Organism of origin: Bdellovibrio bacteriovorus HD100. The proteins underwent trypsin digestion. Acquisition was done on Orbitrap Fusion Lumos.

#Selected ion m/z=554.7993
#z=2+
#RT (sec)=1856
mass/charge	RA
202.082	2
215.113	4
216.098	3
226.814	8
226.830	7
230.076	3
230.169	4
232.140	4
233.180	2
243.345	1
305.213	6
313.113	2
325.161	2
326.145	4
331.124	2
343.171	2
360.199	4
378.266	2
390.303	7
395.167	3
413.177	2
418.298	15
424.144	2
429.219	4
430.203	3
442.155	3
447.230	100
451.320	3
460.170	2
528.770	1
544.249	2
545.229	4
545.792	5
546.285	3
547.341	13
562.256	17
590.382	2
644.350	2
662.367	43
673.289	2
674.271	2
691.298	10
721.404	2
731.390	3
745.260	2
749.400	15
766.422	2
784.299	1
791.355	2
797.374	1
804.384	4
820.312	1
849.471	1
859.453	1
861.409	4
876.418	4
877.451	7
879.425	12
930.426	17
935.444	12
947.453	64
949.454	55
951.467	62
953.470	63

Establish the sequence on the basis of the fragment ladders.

Precursor m/z = 554.7993, charge = 2+, neutral mass = 1107.584 Da.

The y ions, taken from the C-terminus, build up from water plus a proton (19.018):
y2 232.140: +213.122 = perhaps G + R, or N + V (order unknown)
y3 360.199: +128.059 = Q
y4 447.230: +87.031 = S
y5 562.256: +115.026 = D
y6 691.298: +129.042 = E
Remainder from the last y ion to MH+: 417.29 = L/I with the terminal +304.21

b ladder (N-terminus first), start = proton (1.007):
b1 418.298: +417.291 = L/I with the terminal +304.21
b2 547.341: +129.043 = E
b3 662.367: +115.026 = D
b4 749.400: +87.033 = S
b5 877.451: +128.051 = Q
From the final b ion to the full peptide (MH+, water subtracted): 213.13 = perhaps G + R, or N + V (order unknown)

Reading, N- to C-terminus: (tmtpro)-LEDSQ[gap 213.122] (unresolved stretches are given as masses). L stands for leucine or isoleucine, which have the same mass.

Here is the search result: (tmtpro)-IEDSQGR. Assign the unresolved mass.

Gap 213.122 -> GR (213.123)
The peptide's calculated mass is 1107.584 Da.

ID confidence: 99%
Peak identities: y2 at 232.140, y3 at 360.199, y4 at 447.230, y5 at 562.256, y6 at 691.298, b1 at 418.298, b2 at 547.341, b3 at 662.367, b4 at 749.400, b5 at 877.451, y2-NH3 at 215.113, y3-NH3 at 343.171, y4-H2O at 429.219, y4-NH3 at 430.203, y5-H2O at 544.249, y5-NH3 at 545.229, y6-H2O at 673.289, y6-NH3 at 674.271, b3-H2O at 644.350, b4-H2O at 731.390, b5-H2O at 859.453, a1 at 390.303, a4 at 721.404, prec-H2O++ at 545.792, prec-NH3++ at 546.285, int(SQ) at 216.098, int(DSQ-H2O) at 313.113, int(DSQ) at 331.124, int(EDSQ) at 460.170, intact tag at 305.213